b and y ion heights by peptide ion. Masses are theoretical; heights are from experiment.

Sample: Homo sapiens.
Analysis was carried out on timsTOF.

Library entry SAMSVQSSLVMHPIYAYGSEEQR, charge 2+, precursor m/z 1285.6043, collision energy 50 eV
868.38,"67" "y7";
1121.53,"35" "b11";
1258.59,"100" "b12";
1312.62,"50" "y11";
1580.72,"53" "y13"

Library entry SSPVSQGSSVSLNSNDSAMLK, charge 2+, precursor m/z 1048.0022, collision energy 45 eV
391.24,"100" "y3";
865.41,"58" "y8";
916.44,"46" "b10";
979.45,"50" "y9";
1092.54,"57" "y10";
1179.57,"58" "y11"

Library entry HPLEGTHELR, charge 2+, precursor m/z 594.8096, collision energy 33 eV
288.20,"80" "y2";
348.20,"54" "b3";
417.25,"31" "y3";
635.31,"37" "b6";
712.37,"77" "y6";
841.42,"34" "y7";
901.42,"58" "b8";
954.50,"82" "y8";
1051.55,"100" "y9"

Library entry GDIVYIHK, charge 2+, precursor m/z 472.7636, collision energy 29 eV
284.17,"18" "y2";
286.14,"26" "b3";
385.21,"30" "b4";
397.26,"35" "y3";
548.27,"22" "b5";
560.32,"100" "y4";
659.39,"59" "y5";
772.47,"56" "y6";
798.41,"15" "b7";
887.50,"8" "y7"

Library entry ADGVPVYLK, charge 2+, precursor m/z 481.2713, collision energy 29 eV
244.09,"23" "b3";
260.20,"18" "y2";
343.16,"25" "b4";
423.26,"15" "y3";
522.33,"23" "y4";
539.28,"24" "b6";
619.38,"100" "y5";
718.45,"15" "y6";
775.47,"30" "y7";
890.50,"20" "y8"

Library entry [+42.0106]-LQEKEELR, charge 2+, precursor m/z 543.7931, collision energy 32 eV
284.16,"52" "b2";
288.20,"42" "y2";
413.20,"29" "b3";
417.25,"42" "y3";
546.29,"44" "y4";
670.34,"32" "b5";
674.38,"95" "y5";
799.38,"32" "b6";
803.43,"100" "y6";
931.48,"60" "y7"

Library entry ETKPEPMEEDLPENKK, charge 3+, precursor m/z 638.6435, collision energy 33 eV
275.21,"5" "y2";
308.18,"7" "y5++";
359.19,"6" "b3";
364.72,"14" "y6++";
389.25,"7" "y3";
407.19,"10" "b7++";
456.25,"6" "b4";
486.75,"18" "y8++";
518.29,"9" "y4";
551.27,"7" "y9++";
585.29,"6" "b5";
593.75,"8" "b10++";
615.35,"100" "y5";
616.79,"10" "y10++";
650.29,"14" "b11++";
665.32,"32" "y11++";
682.34,"4" "b6";
728.43,"8" "y6";
778.37,"20" "y13++";
813.38,"5" "b7";
842.42,"7" "y14++";
843.46,"14" "y7";
884.41,"17" "b15++";
942.42,"5" "b8";
972.50,"8" "y8";
1101.54,"6" "y9";
1186.49,"6" "b10";
1232.58,"4" "y10";
1299.58,"3" "b11";
1329.64,"5" "y11"

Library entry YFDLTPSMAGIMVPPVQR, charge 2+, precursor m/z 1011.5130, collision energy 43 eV
303.18,"64" "y2";
311.14,"23" "b2";
426.17,"93" "b3";
499.30,"33" "y4";
539.25,"45" "b4";
596.35,"100" "y5";
640.30,"18" "b5";
695.42,"24" "y6";
824.38,"26" "b7";
826.46,"26" "y7";
955.42,"32" "b8";
996.57,"43" "y9";
1026.46,"22" "b9";
1067.60,"62" "y10";
1083.48,"28" "b10";
1196.57,"26" "b11";
1198.64,"55" "y11";
1327.61,"52" "b12";
1382.73,"22" "y13";
1426.67,"20" "b13";
1483.78,"24" "y14"

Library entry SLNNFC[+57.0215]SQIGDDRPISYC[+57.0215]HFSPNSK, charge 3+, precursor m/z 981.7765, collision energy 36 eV
315.17,"72" "b3";
532.27,"50" "y5";
576.28,"51" "b5";
754.33,"100" "b13++";
854.40,"31" "y14++";
940.42,"26" "y16++";
951.40,"50" "b8";
976.43,"78" "y8";
996.97,"32" "y17++";
1060.99,"72" "y18++";
1064.48,"28" "b9";
1226.53,"23" "y10";
1236.53,"29" "b11";
1250.04,"52" "b21++";
1258.06,"64" "y21++";
1315.08,"60" "y22++";
1372.10,"83" "y23++"

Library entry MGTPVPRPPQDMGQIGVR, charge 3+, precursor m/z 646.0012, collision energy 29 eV
290.12,"32" "b3";
331.21,"38" "y3";
387.17,"38" "b4";
486.24,"27" "b5";
550.78,"28" "y10++";
599.31,"18" "y11++";
629.37,"28" "y6";
677.36,"32" "y12++";
725.88,"100" "y13++";
739.39,"16" "b7";
760.41,"21" "y7";
775.42,"52" "y14++";
823.94,"38" "y15++";
874.47,"25" "y16++";
902.98,"19" "y17++";
1197.60,"18" "y11"

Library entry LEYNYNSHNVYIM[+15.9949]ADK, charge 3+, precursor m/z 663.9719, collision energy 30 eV
243.13,"100" "b2";
333.18,"29" "y3";
406.20,"33" "b3";
480.21,"14" "y4";
520.24,"24" "b4";
568.24,"32" "b9++";
593.30,"20" "y5";
597.28,"28" "y10++";
654.31,"27" "y11++";
683.30,"21" "b5";
699.31,"26" "b11++";
735.84,"23" "y12++";
756.36,"28" "y6";
792.86,"45" "y13++";
797.35,"18" "b6";
855.43,"13" "y7";
874.39,"75" "y14++";
884.38,"21" "b7";
922.40,"24" "b15++";
938.91,"37" "y15++";
969.47,"12" "y8";
1106.53,"10" "y9";
1135.48,"18" "b9";
1193.56,"25" "y10";
1307.60,"9" "y11";
1397.61,"9" "b11"

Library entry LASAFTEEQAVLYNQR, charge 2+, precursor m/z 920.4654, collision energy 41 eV
272.16,"18" "b3";
303.18,"20" "y2";
343.20,"13" "b4";
417.22,"40" "y3";
490.27,"23" "b5";
580.28,"100" "y4";
591.31,"12" "b6";
693.37,"66" "y5";
720.36,"17" "b7";
792.44,"29" "y6";
849.40,"16" "b8";
863.47,"18" "y7";
977.46,"9" "b9";
991.53,"20" "y8";
1048.49,"17" "b10";
1120.57,"45" "y9";
1147.56,"16" "b11";
1249.62,"11" "y10";
1260.65,"11" "b12";
1350.66,"8" "y11";
1423.71,"12" "b13";
1497.73,"5" "y12";
1537.75,"7" "b14";
1568.77,"6" "y13";
1655.80,"9" "y14"